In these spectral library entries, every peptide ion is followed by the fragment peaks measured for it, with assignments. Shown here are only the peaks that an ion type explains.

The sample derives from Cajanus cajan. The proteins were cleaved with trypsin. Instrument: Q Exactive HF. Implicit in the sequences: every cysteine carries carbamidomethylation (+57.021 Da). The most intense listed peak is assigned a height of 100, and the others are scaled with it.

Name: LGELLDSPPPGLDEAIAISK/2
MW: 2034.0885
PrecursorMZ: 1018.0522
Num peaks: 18
143.119 5 a(2)
171.113 16 b(2)
227.175 6 int(LL)
234.144 6 y(2)
300.155 58 b(3)
413.239 22 b(4)
415.183 5 int(GLDE)
418.266 5 y(4)
480.244 6 int(PPGLD)
577.296 8 int(PPPGLD)
731.430 5 y(7)
1113.615 26 y(11)
1210.670 56 y(12)
1289.714 6 y(13)-H2O
1307.720 100 y(13)
1394.756 16 y(14)
1509.776 8 y(15)
1622.860 6 y(16)
Estimated probability: 99%

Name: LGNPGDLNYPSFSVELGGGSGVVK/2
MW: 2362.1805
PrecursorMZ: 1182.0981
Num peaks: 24
246.180 4 y(2)
270.109 20 int(PGD)
285.155 4 b(3)
383.192 3 int(PGDL)
402.271 3 y(4)
497.235 12 int(PGDLN)
603.343 4 y(7)
647.303 4 int(PSFSVE)
650.317 3 b(7)-NH3
660.301 12 int(PGDLNY)
660.368 21 y(8)
764.358 5 b(8)-NH3
773.454 15 y(9)
781.390 5 b(8)
902.495 15 y(10)
927.418 11 b(9)-NH3
944.446 6 b(9)
1088.592 12 y(12)
1235.660 4 y(13)
1322.698 5 y(14)
1401.738 14 y(15)-H2O
1419.748 100 y(15)
1582.807 24 y(16)
1696.843 14 y(17)
Estimated probability: 98%

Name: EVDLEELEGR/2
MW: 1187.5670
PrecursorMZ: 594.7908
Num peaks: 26
158.092 10 y(1)-NH3
175.119 26 y(1)
201.123 100 a(2)
211.108 24 b(2)-H2O
215.113 6 y(2)-NH3
215.139 10 int(LE-CO)
229.118 18 b(2)
232.141 37 y(2)
241.082 4 int(EE-H2O)
243.134 10 int(LE)
259.093 7 int(EE)
326.133 25 b(3)-H2O
344.143 4 b(3)
358.161 9 int(DLE)
361.183 15 y(3)
439.220 4 b(4)-H2O
457.240 3 y(4)-NH3
474.267 36 y(4)
487.204 3 int(DLEE)
585.300 13 y(5)-H2O
603.309 63 y(5)
714.342 18 y(6)-H2O
732.352 82 y(6)
845.435 44 y(7)
942.452 3 y(8)-H2O
960.462 96 y(8)
Estimated probability: 99%

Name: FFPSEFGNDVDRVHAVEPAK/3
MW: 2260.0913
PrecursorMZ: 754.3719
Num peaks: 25
130.086 14 y(1)-NH3
147.113 27 y(1)
157.097 20 int(PS-CO)
167.081 21 int(PS-H2O)
169.097 10 int(PA)
185.092 26 int(PS)
218.150 18 y(2)
267.149 86 a(2)
295.143 13 b(2)
296.124 20 int(PSE-H2O)
297.192 10 y(3)-H2O
314.134 15 int(PSE)
315.202 100 y(3)
426.234 30 y(4)-H2O
444.245 21 y(4)
543.314 8 y(5)
610.840 8 y(11)++
614.352 14 y(6)
656.326 21 y(18)+++
751.410 8 y(7)
827.420 33 y(15)++
891.942 18 y(16)++
935.453 58 y(17)++
975.480 8 y(18)-NH3++
983.984 58 y(18)++
Estimated probability: 99%